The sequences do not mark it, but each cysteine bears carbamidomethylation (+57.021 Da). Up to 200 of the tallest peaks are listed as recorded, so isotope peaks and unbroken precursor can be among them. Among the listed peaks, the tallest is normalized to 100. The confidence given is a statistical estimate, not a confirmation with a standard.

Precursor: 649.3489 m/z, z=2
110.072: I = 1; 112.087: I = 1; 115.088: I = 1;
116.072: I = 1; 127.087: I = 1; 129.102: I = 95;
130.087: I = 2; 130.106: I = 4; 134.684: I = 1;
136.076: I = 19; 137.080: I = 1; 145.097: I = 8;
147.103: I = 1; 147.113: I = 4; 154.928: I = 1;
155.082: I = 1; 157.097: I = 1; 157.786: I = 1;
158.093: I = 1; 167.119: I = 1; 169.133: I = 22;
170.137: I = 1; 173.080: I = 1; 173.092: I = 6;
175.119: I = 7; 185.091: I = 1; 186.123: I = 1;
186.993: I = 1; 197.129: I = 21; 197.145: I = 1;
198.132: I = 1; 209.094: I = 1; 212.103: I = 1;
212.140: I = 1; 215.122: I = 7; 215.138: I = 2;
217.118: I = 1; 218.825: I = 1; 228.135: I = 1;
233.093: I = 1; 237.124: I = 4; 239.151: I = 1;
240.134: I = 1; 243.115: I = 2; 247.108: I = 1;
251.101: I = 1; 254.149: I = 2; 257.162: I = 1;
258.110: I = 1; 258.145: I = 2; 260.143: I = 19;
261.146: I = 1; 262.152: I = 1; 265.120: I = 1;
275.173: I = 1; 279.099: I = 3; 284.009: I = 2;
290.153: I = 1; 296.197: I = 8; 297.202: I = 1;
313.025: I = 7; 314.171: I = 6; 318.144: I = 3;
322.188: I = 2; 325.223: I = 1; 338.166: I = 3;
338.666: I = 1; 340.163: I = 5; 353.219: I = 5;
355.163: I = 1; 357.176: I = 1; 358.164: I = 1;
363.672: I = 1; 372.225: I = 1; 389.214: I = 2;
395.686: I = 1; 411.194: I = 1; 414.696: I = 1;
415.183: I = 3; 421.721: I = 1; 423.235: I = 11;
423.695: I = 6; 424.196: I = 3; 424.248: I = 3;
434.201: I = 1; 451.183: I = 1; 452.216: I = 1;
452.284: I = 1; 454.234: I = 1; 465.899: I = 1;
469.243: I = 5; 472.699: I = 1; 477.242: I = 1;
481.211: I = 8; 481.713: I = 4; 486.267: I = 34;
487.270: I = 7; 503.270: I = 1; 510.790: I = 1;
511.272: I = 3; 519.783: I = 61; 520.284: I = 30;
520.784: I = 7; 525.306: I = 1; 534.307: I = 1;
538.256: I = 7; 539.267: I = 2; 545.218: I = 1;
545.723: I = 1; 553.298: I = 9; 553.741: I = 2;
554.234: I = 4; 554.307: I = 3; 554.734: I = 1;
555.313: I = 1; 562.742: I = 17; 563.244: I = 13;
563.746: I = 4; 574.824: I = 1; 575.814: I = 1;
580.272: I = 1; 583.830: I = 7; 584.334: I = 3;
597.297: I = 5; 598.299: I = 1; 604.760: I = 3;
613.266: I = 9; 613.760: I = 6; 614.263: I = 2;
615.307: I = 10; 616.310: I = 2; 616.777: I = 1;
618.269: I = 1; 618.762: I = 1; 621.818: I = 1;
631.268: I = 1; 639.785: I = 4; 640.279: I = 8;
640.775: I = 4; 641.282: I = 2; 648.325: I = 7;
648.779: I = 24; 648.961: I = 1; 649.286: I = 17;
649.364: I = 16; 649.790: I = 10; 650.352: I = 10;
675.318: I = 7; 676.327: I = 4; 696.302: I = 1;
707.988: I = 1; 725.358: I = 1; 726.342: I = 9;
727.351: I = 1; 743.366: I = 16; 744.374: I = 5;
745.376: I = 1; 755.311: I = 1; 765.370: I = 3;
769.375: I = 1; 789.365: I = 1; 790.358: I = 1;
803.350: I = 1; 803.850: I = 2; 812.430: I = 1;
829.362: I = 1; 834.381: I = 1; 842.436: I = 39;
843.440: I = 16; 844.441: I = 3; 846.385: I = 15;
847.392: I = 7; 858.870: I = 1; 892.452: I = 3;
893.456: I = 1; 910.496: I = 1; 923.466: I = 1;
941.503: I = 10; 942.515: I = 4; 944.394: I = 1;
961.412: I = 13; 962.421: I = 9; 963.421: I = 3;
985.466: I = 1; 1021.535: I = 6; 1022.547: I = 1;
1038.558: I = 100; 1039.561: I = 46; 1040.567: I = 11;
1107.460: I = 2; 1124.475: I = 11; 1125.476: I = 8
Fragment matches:
- y1-H2O, 129.102
- y1-NH3, 130.087
- y1-H2O M+1, 130.106
- y1, 147.113
- internal PV-CO, 169.133
- internal PV-CO M+1, 170.137
- internal PV, 197.129
- internal PV M+1, 198.132
- internal PN, 212.103
- internal VQ, 228.135
- b2-NH3, 243.115
- y2-H2O, 257.162
- internal QE, 258.110
- y2-NH3, 258.145
- b2, 260.143
- b2 M+1, 261.146
- y2, 275.173
- internal PVV, 296.197
- internal PVV M+1, 297.202
- internal KPV, 325.223
- internal PNQ, 340.163
- internal QEP, 355.163
- internal VQE, 357.176
- y6-NH3 2+, 363.672
- y3, 389.214
- y7 2+, 421.721
- y4-NH3, 469.243
- y4, 486.267
- y4 M+1, 487.270
- y9-NH3 2+, 511.272
- y9 2+, 519.783
- y9 2+ M+1, 520.284
- y9 2+ M+2, 520.784
- internal PVVQE, 553.298
- y10-H2O 2+, 574.824
- y10 2+, 583.830
- y10 2+ M+1, 584.334
- y5-H2O, 597.297
- y5-H2O M+1, 598.299
- y5, 615.307
- y5 M+1, 616.310
- internal PVVQEP, 650.352
- y6-H2O, 725.358
- y6-NH3, 726.342
- y6-NH3 M+1, 727.351
- y6, 743.366
- y6 M+1, 744.374
- y6 M+2, 745.376
- b7, 812.430
- y7, 842.436
- y7 M+1, 843.440
- y7 M+2, 844.441
- b8-NH3, 892.452
- b8-NH3 M+1, 893.456
- y8, 941.503
- y8 M+1, 942.515
- y9-NH3, 1021.535
- y9-NH3 M+1, 1022.547
- y9, 1038.558
- y9 M+1, 1039.561
- y9 M+2, 1040.567
Rank 1: MKPVVQEPNQK
Probability: 0.99
Other contenders: none found
PTMs: none
Precursor mass error: -2.1 ppm
Matched intensity: 60%
Cleavages seen: 10 of 10
Source protein: Large ribosomal subunit protein bL19m (MRPL19, P49406)
Species: Homo sapiens
Order taken from the database: none

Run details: Sample from Homo sapiens. Peptide fragmentation: HCD.